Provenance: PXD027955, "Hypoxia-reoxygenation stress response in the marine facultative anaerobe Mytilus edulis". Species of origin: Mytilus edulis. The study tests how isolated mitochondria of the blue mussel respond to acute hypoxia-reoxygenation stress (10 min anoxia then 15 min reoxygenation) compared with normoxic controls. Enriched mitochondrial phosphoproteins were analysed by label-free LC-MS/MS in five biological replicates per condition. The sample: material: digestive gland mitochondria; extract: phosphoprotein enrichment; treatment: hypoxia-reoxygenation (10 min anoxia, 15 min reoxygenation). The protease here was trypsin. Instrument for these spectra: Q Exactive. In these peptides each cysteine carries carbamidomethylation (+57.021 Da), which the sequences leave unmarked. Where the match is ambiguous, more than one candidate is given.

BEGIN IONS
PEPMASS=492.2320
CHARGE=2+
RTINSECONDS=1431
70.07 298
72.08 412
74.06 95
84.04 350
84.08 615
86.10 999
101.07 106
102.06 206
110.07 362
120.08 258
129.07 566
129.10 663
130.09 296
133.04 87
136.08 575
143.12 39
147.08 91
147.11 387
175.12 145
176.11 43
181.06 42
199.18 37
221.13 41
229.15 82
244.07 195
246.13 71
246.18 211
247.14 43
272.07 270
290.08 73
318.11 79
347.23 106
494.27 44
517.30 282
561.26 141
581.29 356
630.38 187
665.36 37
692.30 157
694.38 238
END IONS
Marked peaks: 86.10 [L/I immonium]; 129.10 [y1-H2O]; 84.08 [K-NH3 immonium]; 72.08 [V immonium]; 147.11 [y1]; 581.29 [y5]; 84.04 [E-H2O immonium]; 130.09 [y1-NH3]; 517.30 [y5-CH4SO]; 272.07 [b2-H2O]; 694.38 [y6]; 246.18 [y2]; 102.06 [a1]; 630.38 [y6-CH4SO]; 347.23 [y3]; 74.06 [T immonium]; 133.04 [C(cam) immonium]; 229.15 [y2-NH3]; 290.08 [b2]; 494.27 [y4]
Ranking:
1. ECISM[+15.9949]TVK (near certain)
Mods: oxidation on M5; Theoretical neutral mass: 982.4464 Da; Share of listed intensity explained: 64%; Bonds covered: 6 of 7; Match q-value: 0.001; Protein: Dynamin-like GTPase OPA1, mitochondrial (MEDL_40727, A0A8S3TBF0); Species: Mytilus edulis; Observed mass: 982.449 Da; Order not shown by the fragments: E1-C2